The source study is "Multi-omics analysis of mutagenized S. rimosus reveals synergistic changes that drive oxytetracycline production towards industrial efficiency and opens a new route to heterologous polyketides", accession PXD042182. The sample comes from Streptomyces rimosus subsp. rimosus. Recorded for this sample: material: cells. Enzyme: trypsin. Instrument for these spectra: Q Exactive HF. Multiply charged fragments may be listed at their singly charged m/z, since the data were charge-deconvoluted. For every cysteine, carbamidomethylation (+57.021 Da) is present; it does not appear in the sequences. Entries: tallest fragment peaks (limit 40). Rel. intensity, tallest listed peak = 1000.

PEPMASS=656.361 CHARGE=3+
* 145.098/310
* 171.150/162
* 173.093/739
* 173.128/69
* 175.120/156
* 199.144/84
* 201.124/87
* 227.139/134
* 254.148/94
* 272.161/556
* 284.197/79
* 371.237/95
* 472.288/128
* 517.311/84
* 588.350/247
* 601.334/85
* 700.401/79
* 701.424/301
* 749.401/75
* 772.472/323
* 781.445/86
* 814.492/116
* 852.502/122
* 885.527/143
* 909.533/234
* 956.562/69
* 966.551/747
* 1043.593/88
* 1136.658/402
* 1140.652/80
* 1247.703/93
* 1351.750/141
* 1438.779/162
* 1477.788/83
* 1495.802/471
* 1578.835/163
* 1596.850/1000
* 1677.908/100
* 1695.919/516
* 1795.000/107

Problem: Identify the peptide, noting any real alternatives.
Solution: TAVVTGSSQGIGHAIATGLAR
Estimated confidence: secure, 99%
Other contenders: none

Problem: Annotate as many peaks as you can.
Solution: 1596.85 (y_17+), 966.55 (y_10+), 173.09 (b_2+), 272.16 (b_3+), 1695.92 (y_18+), 1495.80 (y_16+), 1136.66 (y_12+), 772.47 (y_8+), 145.10 (a_2+), 588.35 (y_6+), 909.53 (y_9+), 1578.84 (y_17-H2O+), 171.15 (internal VV-CO), 1438.78 (y_15+), 175.12 (y_1+), 1351.75 (y_14+), 1795.00 (y_19+), 1677.91 (y_18-H2O+), 254.15 (b_3-H2O+), 201.12 (internal VT), 199.14 (internal VV), 517.31 (y_5+), 1477.79 (y_16-H2O+), 173.13 (internal VT-CO)

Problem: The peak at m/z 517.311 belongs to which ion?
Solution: What appears at m/z 517.311 is y_5+, namely the last 5 residues (TGLAR), charge 1+.

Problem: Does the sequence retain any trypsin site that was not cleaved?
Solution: The peptide contains none.

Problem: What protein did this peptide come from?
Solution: 3-oxoacyl-[acyl-carrier-protein] reductase FabG (fabG15, A0ABY3ZCI7), residues 9 to 29.